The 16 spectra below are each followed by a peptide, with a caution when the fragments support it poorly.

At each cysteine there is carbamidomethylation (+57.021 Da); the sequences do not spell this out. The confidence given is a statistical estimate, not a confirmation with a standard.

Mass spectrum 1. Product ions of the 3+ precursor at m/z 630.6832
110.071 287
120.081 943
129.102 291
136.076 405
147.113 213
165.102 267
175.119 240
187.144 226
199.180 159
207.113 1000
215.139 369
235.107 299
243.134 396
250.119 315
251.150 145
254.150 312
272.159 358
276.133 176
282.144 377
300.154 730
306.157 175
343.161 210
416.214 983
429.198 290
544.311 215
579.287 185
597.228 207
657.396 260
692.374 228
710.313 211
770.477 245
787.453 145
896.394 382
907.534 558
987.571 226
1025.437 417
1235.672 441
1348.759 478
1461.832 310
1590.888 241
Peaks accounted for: 147.113 y1, 416.214 y4, 544.311 y5, 657.396 y6, 770.477 y7, 907.534 y8, 1235.672 y11, 1348.759 y12, 1461.832 y13, 1590.888 y14, 300.154 b3, 429.198 b4, 129.102 y1-H2O, 282.144 b3-H2O, 272.159 a3, 187.144 TI-CO internal, 215.139 TI internal, 243.134 IE internal, 251.150 HI internal, 343.161 IND internal, 110.071 Imm-H
First choice: (+27.99)-GTIEIINDVHILKPGDK (prob. 60%)

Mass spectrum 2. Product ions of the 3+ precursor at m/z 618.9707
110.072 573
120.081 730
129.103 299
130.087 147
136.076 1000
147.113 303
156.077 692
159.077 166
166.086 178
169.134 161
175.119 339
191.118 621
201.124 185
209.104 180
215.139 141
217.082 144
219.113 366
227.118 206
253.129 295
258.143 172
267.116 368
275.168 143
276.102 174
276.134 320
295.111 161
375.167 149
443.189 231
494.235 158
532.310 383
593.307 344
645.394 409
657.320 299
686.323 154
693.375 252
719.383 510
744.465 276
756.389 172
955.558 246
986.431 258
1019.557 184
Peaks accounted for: 156.077 y1, 227.118 y2, 443.189 y4, 657.320 y6, 756.389 y7, 686.323 b6, 986.431 b9, 209.104 y2-H2O, 110.072 Imm-H, 136.076 Imm-Y
First choice: TYHANVENGLVTLSEAH (prob. 90%)
Formula: C80H123N23O28
Matched intensity: 31%
Cleavages seen: 7 of 16

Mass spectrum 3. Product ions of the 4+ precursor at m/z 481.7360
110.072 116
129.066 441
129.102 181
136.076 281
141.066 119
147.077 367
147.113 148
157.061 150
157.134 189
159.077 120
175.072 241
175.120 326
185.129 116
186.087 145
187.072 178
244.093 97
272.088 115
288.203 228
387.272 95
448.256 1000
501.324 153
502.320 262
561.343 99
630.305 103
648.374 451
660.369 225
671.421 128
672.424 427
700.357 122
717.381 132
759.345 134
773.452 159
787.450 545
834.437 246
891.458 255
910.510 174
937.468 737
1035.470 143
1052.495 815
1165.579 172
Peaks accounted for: 175.120 y1, 660.369 y5, 717.381 y6, 937.468 y8, 1052.495 y9, 1165.579 y10, 630.305 b6, 759.345 b7, 700.357 y6-NH3, 1035.470 y9-NH3, 136.076 Imm-Y
First choice: KGDSLEELN(+0.98)GYGTMRPR (prob. 90%)
Formula: C80H130N24O29S
Matched intensity: 31%
Cleavages seen: 7 of 16

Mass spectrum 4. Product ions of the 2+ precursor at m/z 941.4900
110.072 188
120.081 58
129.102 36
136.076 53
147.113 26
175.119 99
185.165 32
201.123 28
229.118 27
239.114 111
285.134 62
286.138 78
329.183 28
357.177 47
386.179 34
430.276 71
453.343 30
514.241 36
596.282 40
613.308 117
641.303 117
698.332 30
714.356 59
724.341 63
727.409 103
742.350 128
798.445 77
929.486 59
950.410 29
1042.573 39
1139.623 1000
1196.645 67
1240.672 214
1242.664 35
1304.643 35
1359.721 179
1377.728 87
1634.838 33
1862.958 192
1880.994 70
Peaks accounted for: 175.119 y1, 430.276 y4, 727.409 y7, 798.445 y8, 929.486 y9, 1042.573 y10, 1139.623 y11, 1240.672 y12, 1377.728 y13, 229.118 b2, 286.138 b3, 357.177 b4, 641.303 b6, 742.350 b7, 1359.721 y13-H2O, 1634.838 y16-H2O, 724.341 b7-H2O, 1304.643 b13-H2O, 201.123 a2, 329.183 a4, 613.308 a6, 714.356 a7, 239.114 HT internal, 285.134 FH internal, 386.179 FHT internal, 110.072 Imm-H, 120.081 Imm-F
First choice: VEGAFHTPLMAPAEAALR via the M+1 peak (prob. 99%)
Formula: C84H133N23O24S
Matched intensity: 82%
Cleavages seen: 12 of 17

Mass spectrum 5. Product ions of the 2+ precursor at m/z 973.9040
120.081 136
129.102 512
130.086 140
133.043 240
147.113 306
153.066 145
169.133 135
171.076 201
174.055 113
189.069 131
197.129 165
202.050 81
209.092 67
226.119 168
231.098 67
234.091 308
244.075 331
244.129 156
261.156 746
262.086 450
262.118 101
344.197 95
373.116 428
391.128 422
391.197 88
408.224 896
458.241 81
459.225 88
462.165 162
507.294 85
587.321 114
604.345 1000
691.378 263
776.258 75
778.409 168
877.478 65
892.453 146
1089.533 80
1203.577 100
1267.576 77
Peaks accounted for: 147.113 y1, 261.156 y2, 408.224 y3, 507.294 y4, 604.345 y5, 691.378 y6, 778.409 y7, 892.453 y8, 1267.576 y11, 262.086 b2, 391.128 b3, 462.165 b4, 129.102 y1-H2O, 130.086 y1-NH3, 244.129 y2-NH3, 391.197 y3-NH3, 587.321 y5-NH3, 1089.533 y10-CH4SO, 1203.577 y11-CH4SO, 244.075 b2-H2O, 373.116 b3-H2O, 133.043 a1, 234.091 a2, 169.133 PV-CO internal, 197.129 PV internal, 231.098 TE internal, 262.118 FN internal, 344.197 PVF internal, 458.241 PVFN internal, 120.081 Imm-F
First choice: CTEAW(+31.99)NNM(+15.99)NSSPVFNK (prob. 90%)
Formula: C80H119N23O30S2
Matched intensity: 88%
Cleavages seen: 12 of 15

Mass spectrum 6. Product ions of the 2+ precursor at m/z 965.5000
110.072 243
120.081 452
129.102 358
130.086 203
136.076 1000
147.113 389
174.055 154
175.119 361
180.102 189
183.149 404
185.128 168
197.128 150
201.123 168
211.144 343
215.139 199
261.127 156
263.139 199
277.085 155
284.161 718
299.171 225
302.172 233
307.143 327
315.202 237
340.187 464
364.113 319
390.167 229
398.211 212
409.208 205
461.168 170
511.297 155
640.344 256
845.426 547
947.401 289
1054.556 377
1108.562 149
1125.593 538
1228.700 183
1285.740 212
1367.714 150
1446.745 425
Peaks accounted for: 147.113 y1, 398.211 y3, 511.297 y4, 640.344 y5, 1054.556 y9, 1125.593 y10, 1367.714 y12, 302.172 b3, 129.102 y1-H2O, 130.086 y1-NH3, 1108.562 y10-NH3, 284.161 b3-H2O, 390.167 LM(+15.99)E internal, 110.072 Imm-H
First choice: TSILM(+15.99)ELASDLVELNHK via the M+1 peak (prob. 90%)
Formula: C83H141N21O29S
Matched intensity: 35%
Cleavages seen: 8 of 16

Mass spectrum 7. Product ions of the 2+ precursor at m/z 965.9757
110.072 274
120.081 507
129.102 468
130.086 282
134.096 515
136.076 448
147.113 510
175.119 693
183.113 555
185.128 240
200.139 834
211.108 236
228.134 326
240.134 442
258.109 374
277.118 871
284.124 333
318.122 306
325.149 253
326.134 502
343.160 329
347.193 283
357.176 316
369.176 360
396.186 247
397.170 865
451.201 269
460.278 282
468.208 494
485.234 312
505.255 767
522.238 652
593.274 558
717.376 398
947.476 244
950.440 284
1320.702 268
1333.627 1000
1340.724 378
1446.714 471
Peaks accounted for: 147.113 y1, 347.193 y3, 460.278 y4, 717.376 y6, 947.476 y8, 1333.627 y12, 1446.714 y13, 228.134 b2, 343.160 b3, 485.234 b5, 129.102 y1-H2O, 130.086 y1-NH3, 211.108 b2-NH3, 325.149 b3-H2O, 326.134 b3-NH3, 396.186 b4-H2O, 397.170 b4-NH3, 468.208 b5-NH3, 200.139 a2, 185.128 AL internal, 258.109 EQ internal, 357.176 VEQ internal
First choice: QVDAALGAEEMVEQLAEK (prob. 99%)
Formula: C81H135N21O31S
Matched intensity: 52%
Cleavages seen: 9 of 17

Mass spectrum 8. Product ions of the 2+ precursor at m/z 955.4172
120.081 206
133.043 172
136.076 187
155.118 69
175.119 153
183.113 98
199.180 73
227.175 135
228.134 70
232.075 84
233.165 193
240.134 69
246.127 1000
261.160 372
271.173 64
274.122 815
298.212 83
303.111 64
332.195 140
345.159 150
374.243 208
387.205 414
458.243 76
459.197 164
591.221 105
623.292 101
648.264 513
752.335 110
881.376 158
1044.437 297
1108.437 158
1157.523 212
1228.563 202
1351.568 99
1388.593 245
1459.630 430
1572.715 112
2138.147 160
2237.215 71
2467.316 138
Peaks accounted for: 175.119 y1, 1108.437 y7, 274.122 b2, 387.205 b3, 458.243 b4, 623.292 y4-CH4SO, 752.335 y5-CH4SO, 881.376 y6-CH4SO, 1044.437 y7-CH4SO, 1157.523 y8-CH4SO, 1228.563 y9-CH4SO, 1388.593 y10-CH4SO, 1459.630 y11-CH4SO, 1572.715 y12-CH4SO, 133.043 a1, 246.127 a2, 298.212 LIA internal, 303.111 ACA internal, 345.159 IAC internal, 120.081 Imm-F, 136.076 Imm-Y
First choice: CLIACALYEEFW(+31.99)M(+15.99)R (prob. 35%)

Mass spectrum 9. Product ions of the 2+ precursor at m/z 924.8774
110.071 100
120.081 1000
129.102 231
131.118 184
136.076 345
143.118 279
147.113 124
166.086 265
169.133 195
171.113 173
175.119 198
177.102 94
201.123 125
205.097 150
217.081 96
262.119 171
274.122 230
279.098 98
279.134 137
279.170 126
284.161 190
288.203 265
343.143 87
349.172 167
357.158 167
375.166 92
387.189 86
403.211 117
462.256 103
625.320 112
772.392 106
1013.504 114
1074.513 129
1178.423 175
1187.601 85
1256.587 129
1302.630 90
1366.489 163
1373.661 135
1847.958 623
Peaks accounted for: 166.086 y1, 279.170 y2, 387.189 b3, 1178.423 b10, 1366.489 b12, 262.119 GFG internal, 120.081 Imm-F
First choice: KEESESEDEDMGFGLF (prob. 90%)
Formula: C78H113N17O33S
Matched intensity: 27%
Cleavages seen: 5 of 15

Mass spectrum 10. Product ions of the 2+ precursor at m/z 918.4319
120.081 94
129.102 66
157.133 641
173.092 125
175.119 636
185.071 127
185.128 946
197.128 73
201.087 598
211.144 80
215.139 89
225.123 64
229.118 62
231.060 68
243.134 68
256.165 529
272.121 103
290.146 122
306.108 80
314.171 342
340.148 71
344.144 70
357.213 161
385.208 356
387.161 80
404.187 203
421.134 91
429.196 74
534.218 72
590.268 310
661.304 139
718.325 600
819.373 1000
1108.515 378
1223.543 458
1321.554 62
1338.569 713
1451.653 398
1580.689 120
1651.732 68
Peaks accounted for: 175.119 y1, 290.146 y2, 404.187 y3, 590.268 y4, 661.304 y5, 718.325 y6, 819.373 y7, 1108.515 y9, 1223.543 y10, 1338.569 y11, 1451.653 y12, 1580.689 y13, 1651.732 y14, 185.128 b2, 256.165 b3, 385.208 b4, 387.161 y3-NH3, 1321.554 y11-NH3, 157.133 a2, 357.213 a4, 173.092 AE-CO internal, 201.087 AE internal, 215.139 EL-CO internal, 225.123 EL-H2O internal, 229.118 LD internal, 231.060 DD internal, 243.134 EL internal, 306.108 DW(+3.99) internal, 314.171 LAE internal, 344.144 LDD internal, 421.134 DDW(+3.99) internal, 429.196 AELD internal, 534.218 LDDW(+3.99) internal
First choice: ALAELDDW(+3.99)VTGAWNDR (prob. 90%)
Formula: C80H118N22O28
Matched intensity: 94%
Cleavages seen: 13 of 15

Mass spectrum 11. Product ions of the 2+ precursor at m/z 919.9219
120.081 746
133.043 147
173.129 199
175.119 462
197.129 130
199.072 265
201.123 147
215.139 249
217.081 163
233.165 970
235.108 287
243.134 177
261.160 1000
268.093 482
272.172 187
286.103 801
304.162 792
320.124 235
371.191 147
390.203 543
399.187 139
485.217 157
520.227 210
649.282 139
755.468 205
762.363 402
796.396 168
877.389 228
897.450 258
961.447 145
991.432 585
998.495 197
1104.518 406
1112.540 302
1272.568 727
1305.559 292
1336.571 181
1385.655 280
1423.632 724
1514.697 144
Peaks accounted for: 175.119 y1, 485.217 y3, 961.447 y7, 1336.571 y10, 261.160 b2, 390.203 b3, 796.396 y6-CH4SO, 897.450 y7-CH4SO, 998.495 y8-CH4SO, 1112.540 y9-CH4SO, 1272.568 y10-CH4SO, 1385.655 y11-CH4SO, 1514.697 y12-CH4SO, 233.165 a2, 120.081 Imm-F, 133.043 Imm-C(cam)
First choice: FLEICNTTFEVYM(+15.99)R (prob. 60%)

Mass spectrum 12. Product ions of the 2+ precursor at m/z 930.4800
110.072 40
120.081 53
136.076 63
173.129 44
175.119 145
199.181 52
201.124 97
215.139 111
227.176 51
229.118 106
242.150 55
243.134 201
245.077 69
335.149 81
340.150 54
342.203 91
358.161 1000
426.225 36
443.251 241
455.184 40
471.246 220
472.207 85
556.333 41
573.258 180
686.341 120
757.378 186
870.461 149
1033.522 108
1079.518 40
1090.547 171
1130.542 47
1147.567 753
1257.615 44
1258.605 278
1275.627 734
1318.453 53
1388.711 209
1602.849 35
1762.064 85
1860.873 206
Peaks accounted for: 175.119 y1, 335.149 y2, 472.207 y3, 573.258 y4, 686.341 y5, 757.378 y6, 870.461 y7, 1033.522 y8, 1090.547 y9, 1147.567 y10, 1275.627 y11, 1388.711 y12, 243.134 b2, 358.161 b3, 471.246 b4, 455.184 y3-NH3, 1130.542 y10-NH3, 1257.615 y11-H2O, 1258.605 y11-NH3, 340.150 b3-H2O, 215.139 a2, 443.251 a4, 199.181 LI-CO internal, 201.124 DL-CO internal, 227.176 LI internal, 229.118 DL internal, 242.150 IQ internal, 245.077 ED internal, 342.203 DLI internal, 110.072 Imm-H, 136.076 Imm-Y
First choice: LEDLIQGGYLALTHCR via the M+1 peak (prob. 99%)
Formula: C81H131N23O25S
Matched intensity: 91%
Cleavages seen: 14 of 15

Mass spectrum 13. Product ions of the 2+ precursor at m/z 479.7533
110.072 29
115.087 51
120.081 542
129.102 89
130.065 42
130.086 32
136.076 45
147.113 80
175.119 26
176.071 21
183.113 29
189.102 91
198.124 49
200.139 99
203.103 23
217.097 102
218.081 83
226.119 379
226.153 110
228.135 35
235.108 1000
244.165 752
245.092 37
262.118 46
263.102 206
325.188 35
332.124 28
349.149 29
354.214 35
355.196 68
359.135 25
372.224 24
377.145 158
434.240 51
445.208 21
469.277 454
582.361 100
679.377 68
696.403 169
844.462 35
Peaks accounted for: 147.113 y1, 244.165 y2, 372.224 y3, 469.277 y4, 582.361 y5, 696.403 y6, 263.102 b2, 377.145 b3, 129.102 y1-H2O, 130.086 y1-NH3, 226.153 y2-H2O, 354.214 y3-H2O, 355.196 y3-NH3, 679.377 y6-NH3, 245.092 b2-H2O, 359.135 b3-H2O, 235.108 a2, 349.149 a3, 198.124 PQ-CO internal, 200.139 NL-CO internal, 226.119 PQ internal, 228.135 NL internal, 262.118 FN internal, 325.188 NLP internal, 120.081 Imm-F
First choice: N(+0.98)FNLPQPK (prob. 95%)
Formula: C44H67N11O13
Matched intensity: 87%
Cleavages seen: 6 of 7

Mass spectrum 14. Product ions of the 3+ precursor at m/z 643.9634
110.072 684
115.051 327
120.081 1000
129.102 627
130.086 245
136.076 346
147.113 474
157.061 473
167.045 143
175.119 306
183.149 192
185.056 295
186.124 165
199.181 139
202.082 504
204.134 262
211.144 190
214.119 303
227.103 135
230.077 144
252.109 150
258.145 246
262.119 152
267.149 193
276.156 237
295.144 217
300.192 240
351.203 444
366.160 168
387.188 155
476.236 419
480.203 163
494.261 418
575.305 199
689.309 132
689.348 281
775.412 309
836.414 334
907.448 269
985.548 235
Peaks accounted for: 147.113 y1, 276.156 y2, 476.236 y4, 575.305 y5, 689.348 y6, 836.414 y7, 907.448 y8, 202.082 b2, 129.102 y1-H2O, 130.086 y1-NH3, 258.145 y2-H2O, 387.188 y3-H2O, 185.056 b2-NH3, 186.124 NV-CO internal, 214.119 NV internal, 230.077 N(+0.98)N internal, 252.109 HN internal, 262.119 FN internal, 366.160 PMH internal, 480.203 NPMH internal, 110.072 Imm-H, 120.081 Imm-F
First choice: SNPMHNLN(+0.98)NAFNVAEEK (prob. 35%); alternatively SNPMHNLNN(+0.98)AFNVAEEK (prob. 30%); alternatively SNPMHN(+0.98)LNNAFNVAEEK (prob. 30%)
Too few site-determining ions to place the modification firmly.

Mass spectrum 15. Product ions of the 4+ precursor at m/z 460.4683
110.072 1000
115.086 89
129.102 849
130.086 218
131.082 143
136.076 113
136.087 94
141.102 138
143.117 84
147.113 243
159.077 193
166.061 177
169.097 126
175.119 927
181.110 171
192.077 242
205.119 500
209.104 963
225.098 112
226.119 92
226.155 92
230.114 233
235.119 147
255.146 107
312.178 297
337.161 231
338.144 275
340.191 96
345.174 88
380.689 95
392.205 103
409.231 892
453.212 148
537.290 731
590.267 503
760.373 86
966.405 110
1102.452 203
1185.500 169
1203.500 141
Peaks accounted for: 175.119 y1, 312.178 y2, 409.231 y3, 205.119 y3^2, 537.290 y5, 209.104 b2, 337.161 b3, 1102.452 b10, 1203.500 b11, 392.205 y3-NH3, 1185.500 b11-H2O, 181.110 a2, 141.102 PA-CO internal, 169.097 PA internal, 225.098 SH internal, 226.119 QP internal, 235.119 PH internal, 110.072 Imm-H
First choice: AHQPADSHQ(+0.98)ETVGAPHR (prob. 60%); alternatively AHQ(+0.98)PADSHQETVGAPHR (prob. 30%)
Too few site-determining ions to place the modification firmly.

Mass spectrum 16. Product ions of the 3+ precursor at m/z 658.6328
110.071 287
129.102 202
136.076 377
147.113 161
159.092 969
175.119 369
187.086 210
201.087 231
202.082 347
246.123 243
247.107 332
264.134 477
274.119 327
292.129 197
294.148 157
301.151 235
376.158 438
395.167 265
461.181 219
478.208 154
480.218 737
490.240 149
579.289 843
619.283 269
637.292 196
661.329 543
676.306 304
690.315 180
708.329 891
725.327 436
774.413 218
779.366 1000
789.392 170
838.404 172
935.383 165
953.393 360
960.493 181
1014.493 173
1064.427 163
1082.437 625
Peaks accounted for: 175.119 y1, 480.218 y3, 579.289 y4, 708.329 y5, 779.366 y6, 395.167 b3, 637.292 b5, 953.393 b9, 1082.437 b10, 376.158 y2-NH3, 690.315 y5-H2O, 490.240 b4-H2O, 619.283 b5-H2O, 935.383 b9-H2O, 1064.427 b10-H2O, 201.087 AE internal, 202.082 SGG internal, 110.071 Imm-H, 159.092 Imm-W
First choice: EQHLESGGDELAEVSW(+31.99)R (prob. 90%)
Formula: C82H124N24O33
Matched intensity: 61%
Cleavages seen: 9 of 16

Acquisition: The study's record names Spodoptera frugiperda and Trichoplusia ni. Protease for the digest: trypsin. Where isotope peaks gave a fragment's charge, it was converted to its singly charged m/z.